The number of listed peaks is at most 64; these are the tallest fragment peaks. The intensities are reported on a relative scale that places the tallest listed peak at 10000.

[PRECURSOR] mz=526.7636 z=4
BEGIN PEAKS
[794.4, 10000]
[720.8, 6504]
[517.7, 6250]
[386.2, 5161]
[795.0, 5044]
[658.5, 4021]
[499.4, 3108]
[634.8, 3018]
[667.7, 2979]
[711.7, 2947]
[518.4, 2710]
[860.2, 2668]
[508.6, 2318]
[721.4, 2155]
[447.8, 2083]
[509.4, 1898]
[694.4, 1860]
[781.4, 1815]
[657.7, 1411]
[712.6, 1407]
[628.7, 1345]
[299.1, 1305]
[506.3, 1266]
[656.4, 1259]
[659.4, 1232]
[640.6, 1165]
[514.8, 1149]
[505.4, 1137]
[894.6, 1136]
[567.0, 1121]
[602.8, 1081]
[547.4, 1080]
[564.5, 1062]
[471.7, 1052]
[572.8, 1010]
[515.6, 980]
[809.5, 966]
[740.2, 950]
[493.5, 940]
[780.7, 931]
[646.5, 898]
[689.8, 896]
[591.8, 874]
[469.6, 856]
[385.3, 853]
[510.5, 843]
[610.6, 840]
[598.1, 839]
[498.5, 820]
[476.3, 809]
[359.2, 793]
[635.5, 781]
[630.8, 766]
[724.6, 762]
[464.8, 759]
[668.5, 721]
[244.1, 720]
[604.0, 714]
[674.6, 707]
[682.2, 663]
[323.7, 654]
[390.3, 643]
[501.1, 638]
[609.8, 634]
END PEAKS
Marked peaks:
m/z 299.1: y3 +GGR[+10.0083]
m/z 386.2: y4 +S
m/z 464.8: y8^2
m/z 720.8: b12^2
m/z 794.4: b13^2 +F
m/z 860.2: b14^2 +M
Leading candidate: IAETEK[+8.0142]YPHVTYFMSGGR[+10.0083]
Assignment confidence: confident, 99%
Other candidates: none
Formula: C82[13C]12H140N18[15N]6O28S | Theoretical neutral mass: 2103.0214 Da | Share of listed intensity explained: 24% | Bond coverage: 5 of 17 | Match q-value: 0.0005 | From protein: 2,3-bisphosphoglycerate-independent phosphoglycerate mutase (gpmI, P64269) | Residues: 325-342 | Organism: Staphylococcus aureus | Order not fixed by the main ion series: I1-V10, T11-Y12, G16-R18

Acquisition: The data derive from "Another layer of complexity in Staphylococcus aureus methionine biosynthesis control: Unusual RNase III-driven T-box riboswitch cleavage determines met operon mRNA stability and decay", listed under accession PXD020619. Derived from Staphylococcus aureus subsp. aureus str. Newman. Enzymatic digestion was performed using trypsin. The peptide ions were fragmented by CID. Expect fragment mass errors of up to 0.5 m/z.